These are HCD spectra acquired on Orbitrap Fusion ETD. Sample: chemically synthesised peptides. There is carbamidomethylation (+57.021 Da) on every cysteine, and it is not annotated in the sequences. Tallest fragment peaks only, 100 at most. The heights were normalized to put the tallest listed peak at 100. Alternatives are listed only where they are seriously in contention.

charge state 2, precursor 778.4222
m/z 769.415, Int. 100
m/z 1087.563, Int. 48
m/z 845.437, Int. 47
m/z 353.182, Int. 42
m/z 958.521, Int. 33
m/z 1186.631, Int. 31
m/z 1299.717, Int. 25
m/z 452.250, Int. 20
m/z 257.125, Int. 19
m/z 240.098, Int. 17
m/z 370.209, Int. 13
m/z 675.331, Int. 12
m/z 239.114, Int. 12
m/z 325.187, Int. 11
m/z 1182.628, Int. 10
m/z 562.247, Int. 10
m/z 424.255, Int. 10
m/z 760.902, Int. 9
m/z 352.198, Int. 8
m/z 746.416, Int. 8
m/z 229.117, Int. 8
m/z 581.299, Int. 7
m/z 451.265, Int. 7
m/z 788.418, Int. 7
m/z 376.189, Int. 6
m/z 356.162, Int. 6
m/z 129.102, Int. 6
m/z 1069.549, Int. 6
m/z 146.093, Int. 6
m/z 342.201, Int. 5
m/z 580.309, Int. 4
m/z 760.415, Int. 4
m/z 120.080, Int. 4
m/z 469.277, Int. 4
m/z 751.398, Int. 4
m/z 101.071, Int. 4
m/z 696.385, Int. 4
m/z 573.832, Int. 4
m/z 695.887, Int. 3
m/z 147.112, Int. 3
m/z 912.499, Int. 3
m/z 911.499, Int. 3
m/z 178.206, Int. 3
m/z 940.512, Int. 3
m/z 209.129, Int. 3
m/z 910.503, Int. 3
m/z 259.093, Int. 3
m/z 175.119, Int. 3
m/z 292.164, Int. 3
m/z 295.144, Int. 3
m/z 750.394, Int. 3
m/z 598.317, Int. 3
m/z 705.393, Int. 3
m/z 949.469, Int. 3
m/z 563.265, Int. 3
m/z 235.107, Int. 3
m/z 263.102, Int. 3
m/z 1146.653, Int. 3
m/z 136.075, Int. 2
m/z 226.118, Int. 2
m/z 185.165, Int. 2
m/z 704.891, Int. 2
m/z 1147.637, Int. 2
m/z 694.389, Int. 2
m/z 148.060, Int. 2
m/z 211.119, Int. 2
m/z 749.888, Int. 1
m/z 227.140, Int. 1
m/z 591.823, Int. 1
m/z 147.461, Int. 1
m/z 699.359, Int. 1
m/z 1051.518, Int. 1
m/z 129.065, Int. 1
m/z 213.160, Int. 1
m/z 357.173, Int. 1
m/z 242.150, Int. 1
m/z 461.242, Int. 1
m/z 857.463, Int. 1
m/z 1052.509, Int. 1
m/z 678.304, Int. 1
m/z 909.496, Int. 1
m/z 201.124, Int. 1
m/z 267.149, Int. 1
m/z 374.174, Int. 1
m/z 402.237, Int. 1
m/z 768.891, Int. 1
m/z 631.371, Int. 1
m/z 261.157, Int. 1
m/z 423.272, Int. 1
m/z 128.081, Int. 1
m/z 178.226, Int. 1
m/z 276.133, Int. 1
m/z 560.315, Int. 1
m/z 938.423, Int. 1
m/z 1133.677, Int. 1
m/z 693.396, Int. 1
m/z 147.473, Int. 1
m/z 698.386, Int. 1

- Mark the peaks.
  148.060 y1; 562.247 y4; 675.331 y5; 788.418 y6; 845.437 y7; 958.521 y8; 1087.563 y9; 1186.631 y10; 1299.717 y11; 257.125 b2; 370.209 b3; 469.277 b4; 598.317 b5; 704.891 b12^2; 259.093 y2-18; 940.512 y8-18; 1069.549 y9-18; 239.114 b2-18; 240.098 b2-17; 352.198 b3-18; 353.182 b3-17; 451.265 b4-18; 452.250 b4-17; 580.309 b5-18; 693.396 b6-18; 751.398 b7-17; 1133.677 b10-17; 631.371 b11-18^2; 695.887 b12-18^2; 696.385 b12-17^2; 101.071 a1; 769.415 parent-18^2; 185.165 LV-28 internal; 201.124 VE-28 internal; 213.160 LV internal; 229.117 VE internal; 242.150 QL internal; 342.201 LVE internal; 705.393 b12^2 isotope

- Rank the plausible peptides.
  QQLVELGLLREEE (secure)